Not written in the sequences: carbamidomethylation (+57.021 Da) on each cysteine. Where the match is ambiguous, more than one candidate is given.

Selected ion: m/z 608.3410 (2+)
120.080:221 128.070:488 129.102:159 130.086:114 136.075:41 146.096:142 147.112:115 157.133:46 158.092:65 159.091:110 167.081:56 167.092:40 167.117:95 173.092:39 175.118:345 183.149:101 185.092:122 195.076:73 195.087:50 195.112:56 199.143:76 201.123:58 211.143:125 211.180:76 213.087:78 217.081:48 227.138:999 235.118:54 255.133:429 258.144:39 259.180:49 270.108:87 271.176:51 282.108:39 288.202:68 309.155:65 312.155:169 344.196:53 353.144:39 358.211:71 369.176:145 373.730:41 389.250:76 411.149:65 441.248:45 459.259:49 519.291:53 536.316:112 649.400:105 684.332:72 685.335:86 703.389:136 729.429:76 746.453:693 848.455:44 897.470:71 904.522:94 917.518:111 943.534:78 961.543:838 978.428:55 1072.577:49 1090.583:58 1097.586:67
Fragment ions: 120.080 (Imm-F), 158.092 (y1-NH3+), 175.118 (y1+), 183.149 (internal PL-CO), 211.143 (internal PL), 227.138 (a2+), 255.133 (b2+), 271.176 (y2-NH3+), 288.202 (y2+), 312.155 (b3+), 358.211 (internal PLF), 369.176 (b4+), 373.730 (y6++), 389.250 (y3+), 459.259 (internal TPLF), 519.291 (y4-NH3+), 536.316 (y4+), 649.400 (y5+), 729.429 (y6-NH3+), 746.453 (y6+), 904.522 (y8+), 943.534 (y9-H2O+), 961.543 (y9+), 1072.577 (y10-H2O+), 1090.583 (y10+)
Proposed sequence: [+26.0157]-VEGGTPLFTLR
How sure: medium

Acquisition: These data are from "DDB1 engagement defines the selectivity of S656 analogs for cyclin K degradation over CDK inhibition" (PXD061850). The sample originates from Homo sapiens. Recorded for this sample: strain: OCI-AML5; material: cells. Protease: trypsin. MS instrument: Q Exactive HF | fragmentation: HCD.